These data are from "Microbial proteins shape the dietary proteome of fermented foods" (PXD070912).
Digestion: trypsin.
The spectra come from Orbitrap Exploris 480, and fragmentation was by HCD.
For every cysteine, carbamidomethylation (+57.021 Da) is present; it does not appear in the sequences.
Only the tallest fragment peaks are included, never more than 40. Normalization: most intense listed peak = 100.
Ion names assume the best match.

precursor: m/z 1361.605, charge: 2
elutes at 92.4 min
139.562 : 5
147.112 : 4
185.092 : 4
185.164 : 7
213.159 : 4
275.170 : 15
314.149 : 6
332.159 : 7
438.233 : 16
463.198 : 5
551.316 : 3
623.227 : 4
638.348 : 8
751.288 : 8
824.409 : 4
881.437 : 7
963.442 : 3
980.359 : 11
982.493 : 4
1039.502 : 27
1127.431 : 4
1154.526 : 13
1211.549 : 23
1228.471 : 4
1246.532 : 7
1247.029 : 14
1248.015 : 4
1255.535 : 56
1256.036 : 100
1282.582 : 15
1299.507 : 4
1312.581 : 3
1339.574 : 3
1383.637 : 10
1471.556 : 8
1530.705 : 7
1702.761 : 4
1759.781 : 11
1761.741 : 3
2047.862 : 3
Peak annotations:
147.112: y1 +K
275.170: y3 +GA
438.233: y4 +Y
551.316: y5 +I
638.348: y6 +S
824.409: y8 +GE
881.437: y9 +G
982.493: y10 +T
1039.502: y11 +G
1154.526: y12 +N[+0.9840]
1211.549: y13 +G
1282.582: y14 +A
1383.637: y15 +T
1530.705: y16 +F
1702.761: y18 +GD
1759.781: y19 +G
2047.862: y21 +CQ
1255.535: y25^2
213.159: b2 +VI
963.442: b8
1339.574: b12
1246.532: y25-H2O^2
1247.029: y25-NH3^2
185.164: a2
185.092: PS internal
314.149: PSF-H2O internal
332.159: PSF internal
463.198: PSFM internal
623.227: PSFMC internal
751.288: PSFMCQ internal
1256.036: y25^2 M+1
Proposed peptides:
- VIPSFMCQGGDFTAGN[+0.9840]GTGGESIYGAK | 99%
PTMs: deamidation on N16; Chemical formula: C117H176N30O41S2; Share of listed intensity explained: 90%; Neutral mass: 2721.195 Da